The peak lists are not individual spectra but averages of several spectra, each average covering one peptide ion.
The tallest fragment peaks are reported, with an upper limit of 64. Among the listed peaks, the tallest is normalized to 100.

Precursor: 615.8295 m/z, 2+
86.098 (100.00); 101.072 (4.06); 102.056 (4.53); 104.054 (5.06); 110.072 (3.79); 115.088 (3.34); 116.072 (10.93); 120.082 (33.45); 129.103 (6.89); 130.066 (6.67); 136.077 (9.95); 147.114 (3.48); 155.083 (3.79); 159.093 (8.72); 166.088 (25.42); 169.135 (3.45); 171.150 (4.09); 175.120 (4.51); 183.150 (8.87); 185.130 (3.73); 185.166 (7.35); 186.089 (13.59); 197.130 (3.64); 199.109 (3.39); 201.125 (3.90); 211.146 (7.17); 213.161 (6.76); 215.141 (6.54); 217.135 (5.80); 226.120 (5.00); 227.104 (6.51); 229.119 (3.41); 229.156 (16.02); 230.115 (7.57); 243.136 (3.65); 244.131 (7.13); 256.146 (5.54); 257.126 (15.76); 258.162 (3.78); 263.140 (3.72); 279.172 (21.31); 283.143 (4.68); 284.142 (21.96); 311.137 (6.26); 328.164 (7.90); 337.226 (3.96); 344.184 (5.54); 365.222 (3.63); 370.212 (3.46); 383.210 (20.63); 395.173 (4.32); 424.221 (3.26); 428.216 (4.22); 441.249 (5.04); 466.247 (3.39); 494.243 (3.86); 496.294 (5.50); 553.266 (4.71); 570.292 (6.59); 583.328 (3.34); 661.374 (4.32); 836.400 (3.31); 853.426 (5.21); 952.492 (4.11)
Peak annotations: 86.098: immonium L/I; 102.056: immonium E; 120.082: immonium F; 159.093: immonium W; 166.088: y1; 185.130: internal AL; 185.166: internal VL-CO; 186.089: b2; 199.109: internal EP-CO; 213.161: internal VL; 215.141: internal LE-CO; 227.104: internal EP; 243.136: internal LE; 256.146: internal PW-CO; 257.126: b3; 279.172: y2; 284.142: internal PW; 311.137: b4-NH3; 328.164: b4; 370.212: internal NAAL; 383.210: internal PWV; 424.221: b5-NH3; 441.249: b5; 496.294: internal PWVL; 553.266: b6-NH3; 570.292: b6; 661.374: y5; 836.400: b8-NH3; 853.426: b8; 952.492: b9
Rank 1: ANAALEPWVLF 99%
Modified residues: none
Calculated mass: 1229.6445 Da
Bond coverage: 8 of 10
Residues the ladder does not order: A1-N2, P7-W8

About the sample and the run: Sample organism: Escherichia coli. The technique used to fragment the peptides was HCD.